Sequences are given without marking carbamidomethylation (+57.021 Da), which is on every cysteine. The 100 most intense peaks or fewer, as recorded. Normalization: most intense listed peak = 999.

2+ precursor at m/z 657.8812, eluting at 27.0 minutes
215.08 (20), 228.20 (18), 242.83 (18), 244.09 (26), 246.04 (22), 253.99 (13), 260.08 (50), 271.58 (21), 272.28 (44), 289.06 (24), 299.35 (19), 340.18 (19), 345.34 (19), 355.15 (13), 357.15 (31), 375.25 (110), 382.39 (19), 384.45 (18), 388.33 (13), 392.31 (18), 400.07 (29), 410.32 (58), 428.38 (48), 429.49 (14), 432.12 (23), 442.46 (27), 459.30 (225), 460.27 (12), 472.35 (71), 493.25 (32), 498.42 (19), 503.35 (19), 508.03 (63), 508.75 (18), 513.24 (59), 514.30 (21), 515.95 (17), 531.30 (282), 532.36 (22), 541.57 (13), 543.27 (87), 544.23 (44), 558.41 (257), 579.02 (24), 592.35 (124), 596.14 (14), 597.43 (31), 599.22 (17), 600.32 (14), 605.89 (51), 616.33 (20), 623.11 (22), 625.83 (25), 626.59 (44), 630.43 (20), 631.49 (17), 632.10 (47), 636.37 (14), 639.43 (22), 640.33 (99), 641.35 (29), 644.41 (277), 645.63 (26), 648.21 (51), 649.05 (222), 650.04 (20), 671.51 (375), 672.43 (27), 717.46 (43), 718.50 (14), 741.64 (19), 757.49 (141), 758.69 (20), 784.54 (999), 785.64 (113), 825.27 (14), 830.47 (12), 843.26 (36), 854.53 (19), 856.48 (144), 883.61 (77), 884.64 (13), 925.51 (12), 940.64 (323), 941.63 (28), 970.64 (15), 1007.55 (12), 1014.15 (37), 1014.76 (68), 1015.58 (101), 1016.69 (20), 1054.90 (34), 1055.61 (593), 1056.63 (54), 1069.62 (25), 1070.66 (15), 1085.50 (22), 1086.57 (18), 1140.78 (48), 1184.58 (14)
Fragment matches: 459.30: y4; 558.41: y5; 671.51: y6; 784.54: y7; 883.61: y8; 940.64: y9; 1055.61: y10; 592.35: y11^2+; 260.08: b2; 375.25: b3; 432.12: b4; 531.30: b5; 644.41: b6; 757.49: b7; 856.48: b8; 1069.62: b10; 1140.78: b11; 357.15: b3-H2O; 513.24: b5-H2O; 649.05: parent-H2O^2+; 460.27: y4 isotope; 532.36: b5 isotope; 672.43: y6 isotope; 758.69: b7 isotope; 785.64: y7 isotope; 884.64: y8 isotope; 941.63: y9 isotope; 1056.63: y10 isotope; 1070.66: b10 isotope
Rank 1: MKDGVILVNVAR (prob. 0.99)
Molecular formula: C57H103N17O16S | Calculated mass: 1313.7489 Da | Precursor mass error: -0.8 ppm | Explained intensity: 70% | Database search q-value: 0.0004 | Protein match: D-lactate dehydrogenase (ldhA, A0A136WBX3) | Protein positions: 220-231

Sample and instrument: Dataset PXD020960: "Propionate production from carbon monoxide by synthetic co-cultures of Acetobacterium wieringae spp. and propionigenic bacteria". Species listed for the study: Acetobacterium wieringae and Anaerotignum neopropionicum DSM 3847. Conditions of this sample: strain: Acetobacterium wieringae strain JM + Anaerotignum neopropionicum DSM 3847; material: cell pellet; treatment: carbon monoxide with 20 mM acetate; medium: basal medium with 1 mM formate, 0.1 g/L yeast extract, 20 mM acetate, CO/N2/CO2 (50:30:20) headspace; time: day 15; extract: SDS lysate, in-gel trypsin digest; fraction: gel slice 2. Digestion was done with trypsin. Spectra were acquired by CID fragmentation; the instrument was LTQ Orbitrap. The fragment scans are low resolution (about ±0.5 m/z).